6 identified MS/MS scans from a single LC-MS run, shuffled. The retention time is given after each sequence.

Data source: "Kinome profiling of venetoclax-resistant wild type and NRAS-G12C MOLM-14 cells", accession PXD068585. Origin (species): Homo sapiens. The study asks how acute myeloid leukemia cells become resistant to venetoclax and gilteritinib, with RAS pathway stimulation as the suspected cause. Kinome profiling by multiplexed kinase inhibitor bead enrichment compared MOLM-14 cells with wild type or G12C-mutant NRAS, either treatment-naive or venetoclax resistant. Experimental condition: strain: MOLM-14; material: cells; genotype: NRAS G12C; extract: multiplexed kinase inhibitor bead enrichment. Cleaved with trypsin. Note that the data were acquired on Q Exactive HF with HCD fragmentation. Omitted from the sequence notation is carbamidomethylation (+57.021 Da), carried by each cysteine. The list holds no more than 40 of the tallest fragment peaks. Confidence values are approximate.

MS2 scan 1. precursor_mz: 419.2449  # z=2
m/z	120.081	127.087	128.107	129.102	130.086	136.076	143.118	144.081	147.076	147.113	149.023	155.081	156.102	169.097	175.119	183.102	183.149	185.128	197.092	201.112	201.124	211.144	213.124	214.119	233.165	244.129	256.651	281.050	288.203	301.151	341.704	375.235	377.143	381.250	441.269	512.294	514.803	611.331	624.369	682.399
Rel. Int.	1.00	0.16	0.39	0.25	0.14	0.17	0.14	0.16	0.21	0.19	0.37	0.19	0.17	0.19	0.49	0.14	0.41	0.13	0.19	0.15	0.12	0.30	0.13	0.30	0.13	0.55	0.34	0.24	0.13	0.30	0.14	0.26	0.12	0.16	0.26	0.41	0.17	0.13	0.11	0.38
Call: VNPILGPQ (95%)
Peak identities:
y1: 147.08
y2: 244.13
y3: 301.15
y6: 624.37
b2: 214.12
b2-NH3: 197.09
Recorded at 75.1 min

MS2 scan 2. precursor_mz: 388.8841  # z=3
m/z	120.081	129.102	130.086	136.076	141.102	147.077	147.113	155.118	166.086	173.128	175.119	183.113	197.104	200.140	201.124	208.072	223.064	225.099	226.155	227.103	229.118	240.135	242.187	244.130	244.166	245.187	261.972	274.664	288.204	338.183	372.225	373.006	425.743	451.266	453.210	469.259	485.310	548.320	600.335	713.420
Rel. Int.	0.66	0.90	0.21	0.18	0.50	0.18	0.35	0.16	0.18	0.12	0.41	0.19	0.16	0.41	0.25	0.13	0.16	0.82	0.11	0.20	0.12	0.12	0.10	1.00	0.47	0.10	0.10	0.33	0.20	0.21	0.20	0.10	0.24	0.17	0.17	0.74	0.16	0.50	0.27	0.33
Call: NISHLDLKPQ (99%)
Peak identities:
y1: 147.08
y2: 244.13
y3: 372.23
y4: 485.31
y5: 600.34
y6: 713.42
y7^2: 425.74
y8^2: 469.26
y2-NH3: 227.10
a2: 200.14
int. ISH: 338.18
int. ISHL: 451.27
int. SHLD: 453.21
Recorded at 52.3 min

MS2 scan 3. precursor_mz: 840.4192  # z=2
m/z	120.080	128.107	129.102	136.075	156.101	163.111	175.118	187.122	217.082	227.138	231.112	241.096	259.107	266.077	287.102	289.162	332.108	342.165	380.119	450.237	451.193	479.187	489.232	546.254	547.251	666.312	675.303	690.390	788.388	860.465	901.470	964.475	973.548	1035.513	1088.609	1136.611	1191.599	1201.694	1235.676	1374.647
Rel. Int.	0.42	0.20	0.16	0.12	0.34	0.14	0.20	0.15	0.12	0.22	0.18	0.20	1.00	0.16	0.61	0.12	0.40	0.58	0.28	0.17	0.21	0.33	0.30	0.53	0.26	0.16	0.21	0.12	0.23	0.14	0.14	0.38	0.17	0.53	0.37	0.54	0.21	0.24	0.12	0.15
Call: [+42.0106]-LADFGVAGQLTDTMAK (90%)
Peak identities:
y4: 450.24
y6: 666.31
y9: 964.48
y10: 1035.51
y12: 1191.60
b1: 156.10
b2: 227.14
b3: 342.17
b4: 489.23
b5: 546.25
y1-H2O: 129.10
y5-H2O: 547.25
a1: 128.11
immonium F: 120.08
Recorded at 127.6 min

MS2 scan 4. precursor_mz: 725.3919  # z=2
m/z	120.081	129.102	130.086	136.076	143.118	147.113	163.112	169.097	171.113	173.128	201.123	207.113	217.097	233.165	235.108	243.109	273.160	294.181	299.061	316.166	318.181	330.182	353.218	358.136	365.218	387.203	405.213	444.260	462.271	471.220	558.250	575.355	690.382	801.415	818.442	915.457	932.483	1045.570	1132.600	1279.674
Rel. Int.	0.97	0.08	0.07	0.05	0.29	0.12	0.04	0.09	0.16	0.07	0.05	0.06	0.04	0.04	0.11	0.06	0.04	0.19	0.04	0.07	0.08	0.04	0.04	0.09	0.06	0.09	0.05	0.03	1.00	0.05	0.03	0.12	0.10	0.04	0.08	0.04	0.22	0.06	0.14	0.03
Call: GLFSLNQDIPAFK (99%)
Peak identities:
y1: 147.11
y2: 294.18
y3: 365.22
y4: 462.27
y5: 575.36
y6: 690.38
y7: 818.44
y8: 932.48
y9: 1045.57
y10: 1132.60
y11: 1279.67
b2: 171.11
b3: 318.18
b4: 405.21
y1-H2O: 129.10
y1-NH3: 130.09
y4-H2O: 444.26
y7-NH3: 801.42
y8-NH3: 915.46
b4-H2O: 387.20
a2: 143.12
int. PA: 169.10
int. SL-CO: 173.13
int. SL: 201.12
int. FS-CO: 207.11
int. FS-H2O: 217.10
int. FS: 235.11
int. NQ: 243.11
int. PAF: 316.17
int. NQD: 358.14
int. LNQD: 471.22
immonium F: 120.08
Recorded at 119.7 min

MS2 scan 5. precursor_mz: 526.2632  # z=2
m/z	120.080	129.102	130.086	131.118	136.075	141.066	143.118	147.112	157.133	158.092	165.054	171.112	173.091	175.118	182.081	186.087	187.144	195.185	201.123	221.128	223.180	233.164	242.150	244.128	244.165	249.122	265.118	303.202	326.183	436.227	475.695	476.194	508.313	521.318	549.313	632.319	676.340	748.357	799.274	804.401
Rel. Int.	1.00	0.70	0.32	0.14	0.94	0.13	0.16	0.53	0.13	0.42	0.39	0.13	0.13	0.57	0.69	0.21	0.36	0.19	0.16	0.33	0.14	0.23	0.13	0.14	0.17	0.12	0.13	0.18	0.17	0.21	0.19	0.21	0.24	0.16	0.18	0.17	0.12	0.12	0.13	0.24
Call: LGQHLYGTY (98%)
Peak identities:
y1: 182.08
b2: 171.11
b4: 436.23
b5: 549.31
y2-H2O: 265.12
a2: 143.12
a5: 521.32
immonium Y: 136.08
Recorded at 64.1 min

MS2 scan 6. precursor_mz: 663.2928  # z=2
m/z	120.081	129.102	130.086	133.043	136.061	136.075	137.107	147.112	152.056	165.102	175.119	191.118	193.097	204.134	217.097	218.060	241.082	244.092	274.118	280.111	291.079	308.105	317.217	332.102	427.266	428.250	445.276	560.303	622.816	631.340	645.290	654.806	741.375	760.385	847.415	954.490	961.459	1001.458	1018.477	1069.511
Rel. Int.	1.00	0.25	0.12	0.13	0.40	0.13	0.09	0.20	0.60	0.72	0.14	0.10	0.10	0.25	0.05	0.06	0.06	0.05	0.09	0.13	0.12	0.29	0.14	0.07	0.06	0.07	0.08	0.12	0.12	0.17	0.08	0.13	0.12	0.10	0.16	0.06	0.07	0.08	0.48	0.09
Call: FCGNSEADQLGK (99%)
Peak identities:
y1: 147.11
y2: 204.13
y3: 317.22
y4: 445.28
y5: 560.30
y6: 631.34
y7: 760.39
y8: 847.42
y9: 961.46
y10: 1018.48
b2: 308.11
y1-H2O: 129.10
y1-NH3: 130.09
y4-H2O: 427.27
y4-NH3: 428.25
y10-NH3: 1001.46
a2: 280.11
int. CG: 218.06
int. DQ: 244.09
int. CGN: 332.10
immonium F: 120.08
immonium C(cam): 133.04
Recorded at 44.5 min